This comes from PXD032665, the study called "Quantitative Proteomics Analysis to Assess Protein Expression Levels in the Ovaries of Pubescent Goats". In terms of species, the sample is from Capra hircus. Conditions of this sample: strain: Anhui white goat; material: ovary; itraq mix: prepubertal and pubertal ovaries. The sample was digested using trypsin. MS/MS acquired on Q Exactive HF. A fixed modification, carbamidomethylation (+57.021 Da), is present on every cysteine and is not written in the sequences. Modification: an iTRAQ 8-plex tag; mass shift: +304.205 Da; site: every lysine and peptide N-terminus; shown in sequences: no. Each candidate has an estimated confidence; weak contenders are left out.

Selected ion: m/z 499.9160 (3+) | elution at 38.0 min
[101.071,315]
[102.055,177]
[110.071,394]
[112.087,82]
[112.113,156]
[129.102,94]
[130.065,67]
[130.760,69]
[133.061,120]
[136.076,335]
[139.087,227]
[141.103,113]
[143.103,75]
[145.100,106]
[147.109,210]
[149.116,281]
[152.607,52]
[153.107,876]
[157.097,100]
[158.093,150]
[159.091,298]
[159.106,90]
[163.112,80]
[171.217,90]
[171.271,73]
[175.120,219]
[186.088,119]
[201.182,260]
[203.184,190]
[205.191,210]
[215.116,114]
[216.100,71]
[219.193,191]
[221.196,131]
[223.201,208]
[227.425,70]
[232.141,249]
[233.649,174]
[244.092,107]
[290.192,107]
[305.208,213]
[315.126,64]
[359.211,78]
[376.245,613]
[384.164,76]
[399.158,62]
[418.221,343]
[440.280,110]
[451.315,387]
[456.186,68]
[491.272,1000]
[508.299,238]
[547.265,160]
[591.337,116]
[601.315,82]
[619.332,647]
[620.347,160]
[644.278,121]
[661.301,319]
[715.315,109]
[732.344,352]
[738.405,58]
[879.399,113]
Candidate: ADQFANEWGR
Probability: 0.99
Close rivals: none in contention
Theoretical neutral mass: 1496.7315 Da; Cleavages seen: 9 of 9; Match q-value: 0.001; Neutral mass: 1496.726 Da
Explained peaks: 175.120 y1, 232.141 y2, 418.221 y3, 547.265 y4, 661.301 y5, 732.344 y6, 879.399 y7, 376.245 b1, 491.272 b2, 619.332 b3, 158.093 y1-NH3, 215.116 y2-NH3, 644.278 y5-NH3, 715.315 y6-NH3, 601.315 b3-H2O, 591.337 a3, 101.071 immonium Q, 102.055 immonium E, 112.087 immonium R-NH3, 159.091 immonium W